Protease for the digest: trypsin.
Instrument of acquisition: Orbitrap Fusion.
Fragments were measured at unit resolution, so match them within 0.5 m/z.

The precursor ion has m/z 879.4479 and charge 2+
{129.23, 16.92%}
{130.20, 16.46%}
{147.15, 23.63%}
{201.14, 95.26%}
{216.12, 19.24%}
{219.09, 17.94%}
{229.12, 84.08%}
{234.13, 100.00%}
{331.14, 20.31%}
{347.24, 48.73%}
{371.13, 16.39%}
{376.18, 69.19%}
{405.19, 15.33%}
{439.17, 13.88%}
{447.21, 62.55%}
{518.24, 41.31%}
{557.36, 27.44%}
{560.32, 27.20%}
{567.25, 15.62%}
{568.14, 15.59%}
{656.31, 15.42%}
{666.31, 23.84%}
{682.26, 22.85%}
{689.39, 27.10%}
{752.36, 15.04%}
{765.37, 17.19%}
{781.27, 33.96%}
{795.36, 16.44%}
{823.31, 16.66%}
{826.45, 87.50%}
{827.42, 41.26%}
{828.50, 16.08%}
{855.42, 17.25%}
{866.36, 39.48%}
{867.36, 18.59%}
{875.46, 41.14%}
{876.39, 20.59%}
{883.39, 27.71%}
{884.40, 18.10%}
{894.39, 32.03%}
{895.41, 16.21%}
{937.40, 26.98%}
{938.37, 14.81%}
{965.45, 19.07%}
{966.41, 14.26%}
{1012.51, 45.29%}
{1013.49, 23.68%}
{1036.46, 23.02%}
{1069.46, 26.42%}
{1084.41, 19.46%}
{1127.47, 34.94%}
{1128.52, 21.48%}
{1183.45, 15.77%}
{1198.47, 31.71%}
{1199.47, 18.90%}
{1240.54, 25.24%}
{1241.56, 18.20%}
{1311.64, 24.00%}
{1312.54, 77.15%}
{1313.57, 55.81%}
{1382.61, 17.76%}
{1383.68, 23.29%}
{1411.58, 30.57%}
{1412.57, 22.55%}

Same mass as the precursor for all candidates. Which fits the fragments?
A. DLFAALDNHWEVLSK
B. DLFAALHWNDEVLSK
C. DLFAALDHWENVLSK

The answer is DLFAALDHWENVLSK, option C. b and y ion matches: 17 for A, 16 for B and 22 for C.

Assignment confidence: 0.99
Marked peaks: 147.15 -> y1 | 234.13 -> y2 | 347.24 -> y3 | 560.32 -> y5 | 689.39 -> y6 | 875.46 -> y7 | 1012.51 -> y8 | 1127.47 -> y9 | 1240.54 -> y10 | 1311.64 -> y11 | 656.31 -> y11^2 | 1382.61 -> y12 | 765.37 -> y13^2 | 229.12 -> b2 | 376.18 -> b3 | 447.21 -> b4 | 518.24 -> b5 | 883.39 -> b8 | 1069.46 -> b9 | 1198.47 -> b10 | 1312.54 -> b11 | 1411.58 -> b12 | 216.12 -> y2-H2O | 201.14 -> a2 | 855.42 -> a8 | 1383.68 -> a12 | 876.39 -> y7 13C | 884.40 -> b8 13C | 1013.49 -> y8 13C | 1128.52 -> y9 13C | 1199.47 -> b10 13C | 1241.56 -> y10 13C | 1313.57 -> b11 13C | 1412.57 -> b12 13C